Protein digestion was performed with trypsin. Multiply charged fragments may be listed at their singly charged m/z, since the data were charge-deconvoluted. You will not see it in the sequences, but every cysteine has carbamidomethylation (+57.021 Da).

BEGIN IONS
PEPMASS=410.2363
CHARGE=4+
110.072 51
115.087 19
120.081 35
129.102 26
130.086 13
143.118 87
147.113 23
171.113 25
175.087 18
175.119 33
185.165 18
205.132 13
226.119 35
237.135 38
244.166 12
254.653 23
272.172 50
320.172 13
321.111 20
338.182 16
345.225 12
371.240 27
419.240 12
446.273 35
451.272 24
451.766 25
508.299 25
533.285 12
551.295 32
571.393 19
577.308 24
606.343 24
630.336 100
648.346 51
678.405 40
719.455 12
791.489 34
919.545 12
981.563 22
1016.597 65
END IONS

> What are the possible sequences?
1. VHTVNAPQLGLHVPR | 0.99

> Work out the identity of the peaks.
imm H (110.072) | LG-CO internal (143.118) | LG internal (171.113) | y1 (175.119) | PQ internal (226.119) | b2 (237.135) | y4++ (254.653) | y2 (272.172) | b3-H2O (320.172) | b3 (338.182) | y3 (371.240) | b4-H2O (419.240) | y8-NH3++ (451.766) | y4 (508.299) | b5-H2O (533.285) | b5 (551.295) | y6 (678.405) | y7 (791.489) | y8 (919.545) | y9 (1016.597)

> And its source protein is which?
Tyrosine-protein phosphatase non-receptor type 9 (LOC118274090, A0A9R0ENS8, Spodoptera frugiperda), residues 212 to 226; number of other genes with the same peptide: 1.

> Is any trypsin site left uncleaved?
Count: 0.

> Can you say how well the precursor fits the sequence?
The calculated m/z equals 410.2363; accordingly, the error equals 0.0 ppm.